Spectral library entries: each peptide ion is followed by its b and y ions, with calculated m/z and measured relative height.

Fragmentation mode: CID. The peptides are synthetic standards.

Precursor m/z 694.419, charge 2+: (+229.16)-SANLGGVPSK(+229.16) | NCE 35
(317.202;5) b1+
(376.276;14) y1+
(388.239;6) b2+
(463.308;3) y2+
(500.803;1) y8++
(502.282;19) b3+
(560.361;100) y3+
(615.366;43) b4+
(659.429;7) y4+
(672.388;23) b5+
(716.450;9) y5+
(729.409;22) b6+
(773.472;32) y6+
(828.478;70) b7+
(886.556;9) y7+
(1000.599;8) y8+
(1012.562;4) b9+
(1071.636;5) y9+

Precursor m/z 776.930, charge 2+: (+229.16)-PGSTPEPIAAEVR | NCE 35
(274.187;30) y2+
(384.244;10) b2+
(403.230;2) y3+
(471.276;23) b3+
(474.267;4) y4+
(541.796;3) y10++
(545.304;9) y5+
(572.324;43) b4+
(658.388;1) y6+
(755.441;100) y7+
(798.419;62) b6+
(884.484;3) y8+
(895.472;2) b7+
(981.536;83) y9+
(1008.556;18) b8+
(1079.593;15) b9+
(1082.584;17) y10+
(1150.631;11) b10+
(1169.616;9) y11+
(1226.638;9) y12+
(1279.673;52) b11+
(1378.742;15) b12+

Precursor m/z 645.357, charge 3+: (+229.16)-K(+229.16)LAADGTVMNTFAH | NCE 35
(227.114;5) y2+
(294.218;1) b1++
(350.760;2) b2++
(374.182;2) y3+
(386.278;6) b3++
(421.797;4) b4++
(475.230;2) y4+
(479.310;47) b5++
(507.821;3) b6++
(558.345;12) b7++
(587.428;2) b1+
(589.273;2) y5+
(607.879;31) b8++
(617.780;1) y12++
(673.399;24) b9++
(674.322;3) y13++
(700.512;2) b2+
(720.313;3) y6+
(730.421;33) b10++
(771.549;26) b3+
(780.945;52) b11++
(819.382;2) y7+
(842.586;1) b4+
(854.479;34) b12++
(889.997;100) b13++
(957.613;6) b5+
(977.451;8) y9+
(1115.682;1) b7+
(1214.751;3) b8+
(1345.791;1) b9+

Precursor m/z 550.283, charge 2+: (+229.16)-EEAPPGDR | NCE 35
(175.119;39) y1+
(271.140;2) y5++
(290.146;3) y2+
(359.213;28) b1+
(371.180;4) y7++
(444.220;5) y4+
(488.255;93) b2+
(541.273;100) y5+
(559.292;71) b3+
(612.310;58) y6+
(656.345;18) b4+
(741.353;19) y7+
(810.419;8) b6+
(925.446;84) b7+

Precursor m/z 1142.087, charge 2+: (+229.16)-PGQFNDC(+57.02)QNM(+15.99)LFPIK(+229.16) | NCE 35
(376.276;37) y1+
(489.360;3) y2+
(512.303;8) b3+
(554.325;1) y7++
(586.413;100) y3+
(618.355;1) y8++
(659.371;6) b4+
(733.481;27) y4+
(773.414;9) b5+
(812.905;4) y11++
(846.565;11) y5+
(888.441;68) b6+
(993.600;3) y6+
(1048.472;7) b7+
(1107.643;3) y7+
(1176.531;7) b8+
(1235.702;1) y8+
(1290.573;11) b9+
(1395.733;19) y9+
(1437.609;8) b10+
(1510.760;2) y10+
(1550.693;14) b11+
(1624.802;2) y11+
(1697.761;47) b12+
(1771.871;2) y12+
(1907.898;11) b14+

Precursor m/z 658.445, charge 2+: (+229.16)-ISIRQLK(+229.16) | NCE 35
(343.254;51) b1+
(350.239;12) b4++
(376.276;100) y1+
(387.263;4) y4++
(414.269;14) b5++
(430.286;32) b2+
(443.805;14) y5++
(470.811;22) b6++
(487.321;22) y6++
(489.360;45) y2+
(543.370;27) b3+
(617.418;82) y3+
(699.471;61) b4+
(773.519;21) y4+
(827.530;23) b5+
(886.604;16) y5+
(940.614;54) b6+
(973.636;89) y6+

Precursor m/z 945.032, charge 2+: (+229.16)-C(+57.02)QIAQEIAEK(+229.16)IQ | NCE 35
(390.201;8) b1+
(518.259;26) b2+
(530.316;3) y7++
(617.418;20) y3+
(631.344;28) b3+
(702.381;15) b4+
(746.461;13) y4+
(750.435;1) y11++
(815.455;100) b10++
(817.498;23) y5+
(830.439;24) b5+
(871.997;88) b11++
(930.582;17) y6+
(959.482;31) b6+
(1059.625;11) y7+
(1072.566;22) b7+
(1143.603;21) b8+
(1187.683;17) y8+
(1258.720;34) y9+
(1272.646;23) b9+
(1371.804;11) y10+
(1499.863;5) y11+

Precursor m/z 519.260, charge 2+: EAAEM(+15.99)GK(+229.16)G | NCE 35
(201.087;6) b2+
(272.124;2) b3+
(319.181;14) y4++
(383.702;30) y5++
(401.167;11) b4+
(419.221;46) y6++
(433.297;11) y2+
(454.739;3) y7++
(481.744;100) b7++
(490.319;78) y3+
(548.202;7) b5+
(605.224;1) b6+
(637.354;38) y4+
(766.397;6) y5+
(837.434;2) y6+

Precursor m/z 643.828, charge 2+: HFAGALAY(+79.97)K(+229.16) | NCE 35
(242.619;1) b5++
(285.135;50) b2+
(356.172;9) b3+
(376.276;21) y1+
(402.217;6) y4++
(413.193;6) b4+
(437.735;1) y5++
(456.194;9) b8++
(466.246;7) y6++
(484.230;33) b5+
(501.765;4) y7++
(575.299;23) y8++
(597.314;41) b6+
(619.305;39) y2+
(668.352;17) b7+
(690.343;63) y3+
(803.427;53) y4+
(874.464;12) y5+
(911.381;12) b8+
(931.485;48) y6+
(1002.522;100) y7+
(1149.591;6) y8+

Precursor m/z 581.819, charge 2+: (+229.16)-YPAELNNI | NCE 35
(246.145;37) y2+
(360.188;37) y3+
(393.234;94) b1+
(473.272;31) y4+
(490.286;6) b2+
(561.323;81) b3+
(602.314;12) y5+
(690.366;100) b4+
(770.404;44) y7+
(803.450;94) b5+
(917.493;94) b6+
(1031.536;19) b7+

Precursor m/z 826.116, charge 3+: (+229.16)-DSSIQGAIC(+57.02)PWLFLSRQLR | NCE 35
(288.203;1) y2+
(345.197;12) b1+
(386.743;3) y6++
(416.262;7) y3+
(432.229;6) b2+
(460.277;2) y7++
(516.819;2) y8++
(519.261;19) b3+
(572.363;3) y4+
(609.859;3) y9++
(632.345;18) b4+
(658.385;23) y10++
(659.395;5) y5+
(738.401;18) y11++
(760.404;23) b5+
(772.479;9) y6+
(794.943;16) y12++
(817.425;14) b6+
(858.972;19) y14++
(888.462;47) b7+
(919.547;5) y7+
(923.001;29) y15++
(979.543;17) y16++
(1001.547;41) b8+
(1023.059;13) y17++
(1031.043;12) b16++
(1032.631;6) y8+
(1066.575;100) y18++
(1095.072;24) b17++
(1151.614;62) b18++
(1161.577;89) b9+
(1218.711;2) y9+
(1315.763;5) y10+
(1444.709;2) b11+
(1475.794;2) y11+
(1557.793;1) b12+

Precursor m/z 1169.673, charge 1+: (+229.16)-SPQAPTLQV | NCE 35
(359.229;1) y3+
(542.314;49) b3+
(557.329;25) y5+
(613.351;100) b4+
(628.366;11) y6+
(710.403;3) b5+
(811.451;17) b6+
(853.478;51) y8+
(924.535;41) b7+
(1052.594;28) b8+

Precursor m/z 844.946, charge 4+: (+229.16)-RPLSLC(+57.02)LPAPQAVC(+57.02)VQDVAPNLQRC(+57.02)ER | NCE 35
(342.224;2) b4++
(386.271;2) b1+
(398.766;1) b5++
(464.192;1) y3+
(478.781;19) b6++
(535.323;36) b7++
(536.769;6) y8++
(572.288;4) y9++
(583.849;20) b8++
(619.368;33) b9++
(620.293;27) y4+
(621.822;44) y10++
(667.894;2) b10++
(679.336;3) y11++
(681.667;1) y17+++
(683.440;1) b4+
(714.018;60) y18+++
(731.924;6) b11++
(737.697;1) y19+++
(743.365;7) y12++
(767.442;14) b12++
(770.048;10) y20+++
(792.899;8) y13++
(796.524;3) b5+
(807.742;3) y21+++
(816.977;11) b13++
(861.436;1) y6+
(872.914;21) y14++
(896.992;4) b14++
(898.781;5) y23+++
(922.449;18) y15++
(946.526;3) b15++
(956.555;5) b6+
(957.967;36) y16++
(971.863;1) b24+++
(1010.555;2) b16++
(1021.997;8) y17++
(1025.207;2) b25+++
(1068.069;32) b17++
(1069.639;42) b7+
(1070.523;100) y18++
(1072.532;7) y8+
(1106.042;14) y19++
(1117.603;2) b18++
(1143.569;2) y9+
(1153.122;2) b19++
(1154.568;86) y20++
(1211.110;4) y21++
(1237.729;19) b9+
(1242.637;5) y10+
(1291.125;2) y22++
(1533.877;1) b12+